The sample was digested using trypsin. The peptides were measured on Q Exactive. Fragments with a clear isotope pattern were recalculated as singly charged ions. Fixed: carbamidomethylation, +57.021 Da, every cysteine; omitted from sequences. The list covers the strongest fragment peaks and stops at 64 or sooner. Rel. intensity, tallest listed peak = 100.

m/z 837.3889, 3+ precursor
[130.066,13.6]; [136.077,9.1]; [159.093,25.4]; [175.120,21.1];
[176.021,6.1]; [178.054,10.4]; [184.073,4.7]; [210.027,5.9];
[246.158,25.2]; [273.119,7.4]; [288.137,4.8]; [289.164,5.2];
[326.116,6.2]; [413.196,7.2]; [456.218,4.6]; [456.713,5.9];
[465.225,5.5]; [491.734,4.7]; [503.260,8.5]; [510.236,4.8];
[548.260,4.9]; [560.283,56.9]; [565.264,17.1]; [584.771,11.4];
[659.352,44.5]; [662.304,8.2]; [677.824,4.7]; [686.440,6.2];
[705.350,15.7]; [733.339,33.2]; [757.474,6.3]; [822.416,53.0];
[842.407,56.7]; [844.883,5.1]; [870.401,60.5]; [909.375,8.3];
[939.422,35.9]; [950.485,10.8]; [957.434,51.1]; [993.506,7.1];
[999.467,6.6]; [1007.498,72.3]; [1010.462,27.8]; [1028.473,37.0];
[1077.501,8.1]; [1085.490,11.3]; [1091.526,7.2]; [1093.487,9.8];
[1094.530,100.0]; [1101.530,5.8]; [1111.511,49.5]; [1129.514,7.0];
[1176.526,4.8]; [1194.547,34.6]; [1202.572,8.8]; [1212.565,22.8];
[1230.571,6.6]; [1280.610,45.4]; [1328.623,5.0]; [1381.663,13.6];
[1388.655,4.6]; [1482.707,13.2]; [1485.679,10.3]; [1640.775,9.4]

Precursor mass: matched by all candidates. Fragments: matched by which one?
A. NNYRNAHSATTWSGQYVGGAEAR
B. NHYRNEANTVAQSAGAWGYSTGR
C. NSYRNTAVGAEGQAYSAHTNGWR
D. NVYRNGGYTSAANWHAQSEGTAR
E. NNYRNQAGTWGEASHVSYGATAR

A

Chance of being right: 99%
Matched peaks:
1094.530	y11
1007.498	y10
870.401	b7
560.283	y6
842.407	a7
822.416	y8
957.434	b8
1111.511	b10-H2O
1280.610	y12
659.352	y7
1028.473	b9
939.422	b8-H2O
733.339	b6
1010.462	b9-H2O
159.093	imm(W)
246.158	y2
1212.565	b11-H2O
175.120	y1
565.264	b10++
705.350	a6
1381.663	y13
1482.707	y14
1485.679	b13-H2O
1640.775	y16
136.077	imm(Y)
1202.572	a11
503.260	y5
662.304	b5
1077.501	y11-NH3
273.119	internal SGQ
1129.514	b10
1230.571	b11
1101.530	a10
844.883	b15++
548.260	b4
288.137	internal TW